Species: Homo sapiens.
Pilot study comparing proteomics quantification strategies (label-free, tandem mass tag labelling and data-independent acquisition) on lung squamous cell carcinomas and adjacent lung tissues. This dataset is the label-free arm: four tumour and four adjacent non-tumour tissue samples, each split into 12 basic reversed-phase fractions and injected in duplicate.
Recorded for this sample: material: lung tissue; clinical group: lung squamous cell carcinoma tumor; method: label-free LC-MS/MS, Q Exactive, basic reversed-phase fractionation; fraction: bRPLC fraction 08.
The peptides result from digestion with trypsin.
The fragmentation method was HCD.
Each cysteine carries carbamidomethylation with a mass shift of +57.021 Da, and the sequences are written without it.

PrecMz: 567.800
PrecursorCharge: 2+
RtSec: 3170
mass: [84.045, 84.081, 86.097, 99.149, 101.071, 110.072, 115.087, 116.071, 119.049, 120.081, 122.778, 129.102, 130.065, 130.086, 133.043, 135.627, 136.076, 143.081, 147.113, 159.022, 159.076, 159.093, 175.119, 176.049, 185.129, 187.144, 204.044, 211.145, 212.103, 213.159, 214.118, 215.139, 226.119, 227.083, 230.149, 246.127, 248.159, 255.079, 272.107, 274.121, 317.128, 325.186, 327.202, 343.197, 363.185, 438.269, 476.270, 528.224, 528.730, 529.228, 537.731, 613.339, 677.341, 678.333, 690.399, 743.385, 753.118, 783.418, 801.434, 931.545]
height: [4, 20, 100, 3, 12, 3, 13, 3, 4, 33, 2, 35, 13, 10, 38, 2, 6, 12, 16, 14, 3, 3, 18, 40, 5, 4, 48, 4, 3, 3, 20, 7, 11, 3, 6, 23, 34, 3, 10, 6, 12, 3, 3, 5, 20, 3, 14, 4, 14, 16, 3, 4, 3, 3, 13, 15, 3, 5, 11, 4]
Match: [+43.0058]-CLQTLLDTK
Probability: 0.90
Mods: carbamylation on the N-terminus | Formula: C47H83N13O17S | Calculated monoisotopic mass: 1133.5751 Da | Matched intensity: 61% | From protein: Stalled ribosome sensor GCN1 (GCN1, Q92616) | Location: 1595-1603 | Observed mass: 1133.585 Da | Order taken from the database: T4-L5
Fragment ions: 84.045 (imm. Q-NH3), 84.081 (imm. K-NH3), 86.097 (imm. L/I), 101.071 (imm. Q), 129.102 (y1-H2O), 130.086 (y1-NH3), 133.043 (imm. C(cam)), 147.113 (y1), 176.049 (a1), 187.144 (internal TL-CO), 204.044 (b1), 215.139 (internal TL), 230.149 (y2-H2O), 248.159 (y2), 317.128 (b2), 325.186 (internal LQT-H2O), 343.197 (internal LQT), 363.185 (y3), 476.270 (y4), 528.224 (b4-H2O), 690.399 (y6), 801.434 (y7-NH3), 931.545 (y8)